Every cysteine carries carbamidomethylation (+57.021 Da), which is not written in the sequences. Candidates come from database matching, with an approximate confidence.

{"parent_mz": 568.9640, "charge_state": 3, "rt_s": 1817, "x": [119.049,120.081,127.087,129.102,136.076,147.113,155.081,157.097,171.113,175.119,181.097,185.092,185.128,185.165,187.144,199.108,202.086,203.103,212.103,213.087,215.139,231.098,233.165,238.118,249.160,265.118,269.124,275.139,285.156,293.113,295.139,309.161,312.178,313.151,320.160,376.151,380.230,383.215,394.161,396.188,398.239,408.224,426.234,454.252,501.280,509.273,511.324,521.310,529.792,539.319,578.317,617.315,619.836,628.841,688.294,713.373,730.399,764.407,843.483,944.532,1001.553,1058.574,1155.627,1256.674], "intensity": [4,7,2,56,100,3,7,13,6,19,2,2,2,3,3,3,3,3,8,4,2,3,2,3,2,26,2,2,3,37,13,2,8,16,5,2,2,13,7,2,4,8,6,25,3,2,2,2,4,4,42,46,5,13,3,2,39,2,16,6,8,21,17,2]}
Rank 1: GVYETPGGTILYAAHR, very high
Modifications: none | Chemical formula: C77H117N21O23 | Calculated monoisotopic mass: 1703.8631 Da | Error: +4.1 ppm | Explained intensity: 88% | Protein match: Argininosuccinate synthase (argG, A3DBU1) | Species: Acetivibrio thermocellus | Order not shown by the fragments: G1-V2
What each peak is: 127.087: internal PG-CO, 129.102: a2, 136.076: imm(Y), 155.081: internal PG, 157.097: b2, 171.113: internal TP-CO, 175.119: y1, 181.097: internal TP-H2O, 187.144: internal TI-CO, 199.108: internal TP, 203.103: internal ET-CO, 212.103: internal PGG, 213.087: internal ET-H2O, 215.139: internal TI, 231.098: internal ET, 265.118: internal YE-CO, 293.113: internal YE, 309.161: y5^2, 312.178: y2, 313.151: internal TPGG, 320.160: b3, 376.151: internal YET-H2O, 383.215: y3, 394.161: internal YET, 426.234: internal PGGTI, 454.252: y4, 501.280: y9^2, 529.792: y10^2, 539.319: internal PGGTIL, 578.317: y11^2, 617.315: y5, 619.836: y12-H2O^2, 628.841: y12^2, 713.373: y6-NH3, 730.399: y6, 843.483: y7, 944.532: y8, 1001.553: y9, 1058.574: y10, 1155.627: y11, 1256.674: y12

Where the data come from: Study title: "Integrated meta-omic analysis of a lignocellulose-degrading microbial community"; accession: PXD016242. The sample: organism: SEM1b microbial consortium (Ruminiclostridium thermocellum, Coprothermobacter proteolyticus, Methanothermobacter thermautotrophicus and others); material: cells from culture; medium: spruce cellulose medium; time: 23 h. Protein cleavage by trypsin. Instrument: Q Exactive (fragmentation by HCD).